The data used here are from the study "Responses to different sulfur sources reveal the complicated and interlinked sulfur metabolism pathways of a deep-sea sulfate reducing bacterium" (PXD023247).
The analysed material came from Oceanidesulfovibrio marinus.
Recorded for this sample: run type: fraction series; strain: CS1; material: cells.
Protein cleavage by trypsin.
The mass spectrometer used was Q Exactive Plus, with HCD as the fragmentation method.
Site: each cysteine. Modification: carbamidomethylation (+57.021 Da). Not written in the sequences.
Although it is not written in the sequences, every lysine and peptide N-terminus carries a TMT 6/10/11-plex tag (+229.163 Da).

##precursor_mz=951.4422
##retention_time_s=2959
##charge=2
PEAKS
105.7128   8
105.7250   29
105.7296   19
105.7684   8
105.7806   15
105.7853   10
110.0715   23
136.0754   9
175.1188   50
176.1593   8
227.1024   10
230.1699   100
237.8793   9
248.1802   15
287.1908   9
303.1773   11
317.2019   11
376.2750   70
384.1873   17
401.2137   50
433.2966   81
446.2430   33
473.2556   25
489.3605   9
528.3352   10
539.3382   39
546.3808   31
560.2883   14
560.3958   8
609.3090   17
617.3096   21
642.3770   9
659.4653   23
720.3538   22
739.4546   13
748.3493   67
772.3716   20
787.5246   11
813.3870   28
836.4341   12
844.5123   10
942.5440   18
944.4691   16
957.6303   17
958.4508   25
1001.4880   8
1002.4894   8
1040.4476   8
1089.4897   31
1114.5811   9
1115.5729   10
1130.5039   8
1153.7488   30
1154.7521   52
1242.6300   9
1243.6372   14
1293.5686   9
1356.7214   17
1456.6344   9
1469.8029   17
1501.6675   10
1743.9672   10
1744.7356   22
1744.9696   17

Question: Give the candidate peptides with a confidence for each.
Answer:
- SEYYWMPWEPER (confidence 0.99)

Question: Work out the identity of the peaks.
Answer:
m/z 230.1699: intact tag
m/z 175.1188: y(1)
m/z 401.2137: y(3)
m/z 446.2430: b(2)
m/z 1089.4897: b(6)
m/z 813.3870: y(6)
m/z 958.4508: b(5)
m/z 772.3716: b(4)
m/z 609.3090: b(3)
m/z 384.1873: y(3)-NH3
m/z 317.2019: b(1)
m/z 1501.6675: b(9)
m/z 1293.5686: y(9)
m/z 136.0754: Y immonium
m/z 1456.6344: y(10)
m/z 1130.5039: y(8)
Likely co-fragmented peptide: GGESGMPVGLQLIGK, 2+, precursor 951.05. Ions: y(1) 376.2750, y(2) 433.2966, b(3) 473.2556, y(3) 546.3808, b(4) 560.2883, b(5) 617.3096, y(4) 659.4653, b(6) 748.3493, y(5) 787.5246, b(8) 944.4691, y(7) 957.6303, b(9) 1001.4880, b(10) 1114.5811, y(9) 1153.7488, b(11) 1242.6300